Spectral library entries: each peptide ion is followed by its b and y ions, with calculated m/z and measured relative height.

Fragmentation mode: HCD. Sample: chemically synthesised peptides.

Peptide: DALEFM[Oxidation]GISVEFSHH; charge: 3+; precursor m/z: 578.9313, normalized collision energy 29
<peaks>
156.077,"35" "y_1"
187.071,"84" "b_2"
264.122,"3" "y_4 2+"
293.136,"13" "y_2"
300.155,"33" "b_3"
328.643,"4" "y_5 2+"
378.177,"6" "y_6 2+"
380.168,"20" "y_3"
421.693,"11" "y_7 2+"
429.198,"10" "b_4"
478.235,"2" "y_8 2+"
506.746,"7" "y_9 2+"
527.236,"40" "y_4"
580.264,"26" "y_10 2+"
653.798,"59" "y_11 2+"
656.279,"54" "y_5"
718.319,"23" "y_12 2+"
723.302,"3" "b_6"
755.347,"24" "y_6"
774.861,"18" "y_13 2+"
780.323,"6" "b_7"
842.379,"100" "y_7"
955.463,"8" "y_8"
1012.485,"37" "y_9"
1159.520,"6" "y_10"
1306.589,"2" "y_11"
</peaks>

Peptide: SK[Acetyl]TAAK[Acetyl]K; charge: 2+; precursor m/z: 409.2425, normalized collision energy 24
<peaks>
147.113,"20" "y_1"
230.150,"1" "y_4 2+"
258.145,"43" "b_2"
317.218,"5" "y_2"
359.193,"11" "b_3"
365.727,"11" "y_6 2+"
388.255,"10" "y_3"
459.293,"21" "y_4"
501.267,"1" "b_5"
560.340,"100" "y_5"
671.372,"2" "b_6"
730.446,"1" "y_6"
</peaks>

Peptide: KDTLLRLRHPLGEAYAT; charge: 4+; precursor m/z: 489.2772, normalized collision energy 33
<peaks>
120.066,"87" "y_1"
173.092,"43" "b_3 2+"
191.103,"14" "y_2"
244.129,"1" "b_2"
448.614,"1" "b_11 3+"
467.621,"1" "b_12 3+"
498.819,"1" "b_8 2+"
510.635,"25" "b_13 3+"
534.314,"46" "b_14 3+"
567.349,"3" "b_9 2+"
588.669,"4" "b_15 3+"
612.348,"2" "b_16 3+"
672.417,"2" "b_11 2+"
700.928,"3" "b_12 2+"
765.449,"58" "b_13 2+"
800.968,"100" "b_14 2+"
805.462,"3" "y_14 2+"
882.499,"30" "b_15 2+"
</peaks>

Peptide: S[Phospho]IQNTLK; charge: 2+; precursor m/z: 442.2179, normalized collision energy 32
<peaks>
147.113,"19" "y_1"
260.197,"11" "y_2"
281.090,"1" "b_2"
302.177,"5" "y_5 2+"
358.719,"2" "y_6 2+"
361.245,"12" "y_3"
475.287,"33" "y_4"
603.346,"100" "y_5"
716.430,"18" "y_6"
</peaks>

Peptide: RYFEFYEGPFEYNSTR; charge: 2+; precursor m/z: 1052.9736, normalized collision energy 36
<peaks>
175.119,"58" "y_1"
276.167,"16" "y_2"
320.172,"11" "b_2"
363.199,"11" "y_3"
467.240,"5" "b_3"
477.242,"11" "y_4"
596.283,"42" "b_4"
640.305,"58" "y_5"
743.351,"21" "b_5"
769.348,"11" "y_6"
906.414,"21" "b_6"
1013.469,"21" "y_8"
1035.457,"89" "b_7"
1070.490,"100" "y_9"
1092.479,"42" "b_8"
1199.533,"21" "y_10"
1336.600,"16" "b_10"
1362.596,"16" "y_11"
1465.642,"26" "b_11"
1509.664,"21" "y_12"
</peaks>

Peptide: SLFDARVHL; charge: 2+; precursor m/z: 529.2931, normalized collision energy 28
<peaks>
132.102,"3" "y_1"
201.123,"40" "b_2"
269.161,"12" "y_2"
298.187,"6" "y_5 2+"
348.192,"4" "b_3"
355.701,"1" "y_6 2+"
368.229,"2" "y_3"
429.235,"59" "y_7 2+"
463.219,"2" "b_4"
463.746,"29" "b_8 2+"
485.777,"13" "y_8 2+"
524.330,"4" "y_4"
595.367,"34" "y_5"
690.357,"6" "b_6"
710.394,"44" "y_6"
789.425,"18" "b_7"
857.463,"100" "y_7"
926.484,"6" "b_8"
</peaks>

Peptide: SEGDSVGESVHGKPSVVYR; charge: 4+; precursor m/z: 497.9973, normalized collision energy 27
<peaks>
217.082,"27" "b_2"
274.103,"2" "b_3"
348.198,"2" "y_9 3+"
360.706,"4" "y_6 2+"
389.130,"1" "b_4"
410.231,"1" "y_11 3+"
437.251,"2" "y_3"
453.264,"2" "y_8 2+"
472.253,"15" "y_13 3+"
505.276,"9" "y_14 3+"
521.793,"9" "y_9 2+"
534.286,"11" "y_15 3+"
571.327,"2" "y_10 2+"
572.629,"4" "y_16 3+"
591.636,"23" "y_17 3+"
614.844,"9" "y_11 2+"
623.351,"1" "y_5"
679.365,"7" "y_12 2+"
707.875,"100" "y_13 2+"
720.404,"8" "y_6"
757.410,"14" "y_14 2+"
800.926,"11" "y_15 2+"
905.520,"3" "y_8"
1042.579,"1" "y_9"
</peaks>

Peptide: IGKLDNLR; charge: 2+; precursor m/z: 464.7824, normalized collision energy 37
<peaks>
171.113,"3" "b_2"
175.119,"15" "y_1"
288.203,"5" "y_2"
299.208,"5" "b_3"
379.730,"9" "y_6 2+"
402.246,"39" "y_3"
408.240,"16" "y_7 2+"
412.292,"5" "b_4"
517.273,"47" "y_4"
630.357,"100" "y_5"
641.362,"3" "b_6"
758.452,"11" "y_6"
815.473,"48" "y_7"
</peaks>

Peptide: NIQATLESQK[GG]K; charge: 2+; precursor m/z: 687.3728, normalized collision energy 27
<peaks>
147.113,"22" "y_1"
228.134,"24" "b_2"
356.193,"50" "b_3"
389.251,"34" "y_2"
427.230,"22" "b_4"
528.278,"8" "b_5"
573.809,"20" "y_9 2+"
604.341,"33" "y_4"
630.351,"26" "y_10 2+"
733.384,"38" "y_5"
770.404,"7" "b_7"
846.468,"38" "y_6"
947.516,"84" "y_7"
1018.553,"100" "y_8"
1146.611,"44" "y_9"
</peaks>

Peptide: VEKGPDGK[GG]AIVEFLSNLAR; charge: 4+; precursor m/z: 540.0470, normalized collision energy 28
<peaks>
175.119,"4" "y_1"
229.118,"10" "b_2"
246.156,"11" "y_2"
280.661,"4" "y_5 2+"
313.661,"2" "b_6 2+"
337.203,"7" "y_6 2+"
359.240,"10" "y_3"
410.737,"4" "y_7 2+"
446.574,"4" "b_12 3+"
473.283,"21" "y_4"
495.596,"8" "b_13 3+"
498.759,"4" "b_9 2+"
533.291,"3" "b_14 3+"
555.301,"10" "b_10 2+"
560.315,"100" "y_5"
562.302,"3" "b_15 3+"
604.835,"8" "b_11 2+"
626.314,"4" "b_6"
669.357,"27" "b_12 2+"
673.399,"22" "y_6"
742.891,"47" "b_13 2+"
799.433,"5" "b_14 2+"
820.468,"14" "y_7"
949.510,"6" "y_8"
996.511,"2" "b_9"
</peaks>

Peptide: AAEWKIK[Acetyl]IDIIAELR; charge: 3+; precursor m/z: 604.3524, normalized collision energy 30
<peaks>
143.081,"37" "b_2"
175.119,"7" "y_1"
272.124,"14" "b_3"
288.203,"8" "y_2"
301.187,"5" "y_5 2+"
417.246,"16" "y_3"
435.248,"15" "b_7 2+"
488.283,"100" "y_4"
549.303,"8" "b_9 2+"
601.367,"91" "y_5"
677.427,"22" "y_11 2+"
699.382,"14" "b_6"
714.451,"26" "y_6"
770.466,"47" "y_12 2+"
829.478,"58" "y_7"
834.988,"39" "y_13 2+"
869.488,"24" "b_7"
870.506,"12" "y_14 2+"
942.562,"21" "y_8"
1097.599,"45" "b_9"
1112.667,"14" "y_9"
1210.683,"15" "b_10"
1225.751,"17" "y_10"
</peaks>

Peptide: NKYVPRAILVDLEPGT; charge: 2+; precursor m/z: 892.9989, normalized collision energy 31
<peaks>
120.066,"3" "y_1"
177.087,"8" "y_2"
243.145,"8" "b_2"
274.140,"100" "y_3"
403.182,"2" "y_4"
406.208,"9" "b_3"
471.780,"2" "b_8 2+"
505.277,"6" "b_4"
528.322,"3" "b_9 2+"
577.856,"2" "b_10 2+"
635.369,"12" "b_11 2+"
756.433,"1" "b_13 2+"
758.431,"1" "b_6"
829.468,"2" "b_7"
</peaks>